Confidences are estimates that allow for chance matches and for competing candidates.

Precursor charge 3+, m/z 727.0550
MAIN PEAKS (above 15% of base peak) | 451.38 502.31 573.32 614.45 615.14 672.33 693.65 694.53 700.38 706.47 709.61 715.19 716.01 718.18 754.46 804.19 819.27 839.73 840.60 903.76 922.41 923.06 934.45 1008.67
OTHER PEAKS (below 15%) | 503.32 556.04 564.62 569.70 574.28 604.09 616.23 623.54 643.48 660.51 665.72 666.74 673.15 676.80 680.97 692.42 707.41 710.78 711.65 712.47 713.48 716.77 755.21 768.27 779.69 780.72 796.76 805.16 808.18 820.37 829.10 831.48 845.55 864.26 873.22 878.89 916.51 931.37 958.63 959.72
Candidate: [+304.2071]-VVNEVLSTVDFVAPDDR
Confidence in the match: highly likely, 90%
Lower-ranked matches: none in contention
Modifications: a TMTpro tag on the N-terminus
Mass error: -2.8 ppm
Matched intensity: 41%
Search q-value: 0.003
From protein: tRNA-dihydrouridine(20) synthase [NAD(P)+]-like (DUS2, Q9NX74)
Protein positions: 55-71
Order taken from the database: V1-V5, S7-V9, P14-R17
Fragment matches:
* 502.31 = y4
* 573.32 = y5
* 672.33 = y6
* 934.45 = y8
* 845.55 = b5
* 958.63 = b6
* 623.54 = b9++
* 680.97 = b10++
* 754.46 = b11++
* 804.19 = b12++
* 839.73 = b13++
* 614.45 = b9-H2O++
* 574.28 = y5 isotope
* 959.72 = b6 isotope

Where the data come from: The sample comes from Homo sapiens. Sample conditions: strain: HEK293T; material: cultured cells; extract: AHA-labelled newly synthesized proteins, streptavidin enrichment. The protease here was trypsin. Spectra were recorded on Orbitrap Fusion Lumos using CID fragmentation. Fragments were measured at unit resolution, so match them within 0.5 m/z.